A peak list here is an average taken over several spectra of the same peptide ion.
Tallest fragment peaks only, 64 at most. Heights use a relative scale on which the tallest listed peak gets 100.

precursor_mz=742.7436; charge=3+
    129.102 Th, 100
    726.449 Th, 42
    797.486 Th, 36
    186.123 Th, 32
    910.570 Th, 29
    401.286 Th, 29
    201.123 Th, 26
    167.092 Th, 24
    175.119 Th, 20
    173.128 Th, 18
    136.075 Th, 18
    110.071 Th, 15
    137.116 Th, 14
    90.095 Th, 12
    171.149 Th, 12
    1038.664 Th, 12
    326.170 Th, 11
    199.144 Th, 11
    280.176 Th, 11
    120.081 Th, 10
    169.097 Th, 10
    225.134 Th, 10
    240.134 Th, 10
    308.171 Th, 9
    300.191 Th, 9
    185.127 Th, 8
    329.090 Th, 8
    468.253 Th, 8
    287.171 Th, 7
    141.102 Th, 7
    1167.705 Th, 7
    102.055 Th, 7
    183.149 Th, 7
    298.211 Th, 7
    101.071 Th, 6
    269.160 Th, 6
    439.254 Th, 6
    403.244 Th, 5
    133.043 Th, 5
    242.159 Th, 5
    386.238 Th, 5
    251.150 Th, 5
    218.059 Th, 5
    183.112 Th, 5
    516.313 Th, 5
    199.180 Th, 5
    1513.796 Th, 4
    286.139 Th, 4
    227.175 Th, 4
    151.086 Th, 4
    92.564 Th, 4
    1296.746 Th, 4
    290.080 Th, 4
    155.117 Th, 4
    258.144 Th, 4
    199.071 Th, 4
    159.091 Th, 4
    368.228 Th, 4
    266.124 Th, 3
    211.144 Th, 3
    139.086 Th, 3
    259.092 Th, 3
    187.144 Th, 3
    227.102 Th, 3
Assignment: GKTVVVEGC(cam)EEKLAPLDLIR (99%)
Elemental formula: C97H168N26O31S; Monoisotopic mass: 2225.2090 Da; Intensity explained: 41%; Backbone bonds with an ion: 13 of 19; Protein's organism: Escherichia coli; Order not shown by the fragments: G1-K2, V5-E7, G8-C9, P15-L16
Fragment ions: 102.055 E immonium, 133.043 C(cam) immonium, 169.097 b2-NH3+, 175.119 y1+, 186.123 b2+, 269.160 b3-H2O+, 286.139 int VEG, 287.171 b3+, 298.211 int VVV, 300.191 int TVV, 326.170 int PLD, 368.228 b4-H2O+, 386.238 b4+, 401.286 y3+, 439.254 int PLDL, 516.313 y4+, 726.449 y6+, 797.486 y7+, 910.570 y8+, 1038.664 y9+, 1167.705 y10+, 1296.746 y11+, 1513.796 y13+

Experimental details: Origin (species): Escherichia coli. Ion dissociation was performed by HCD.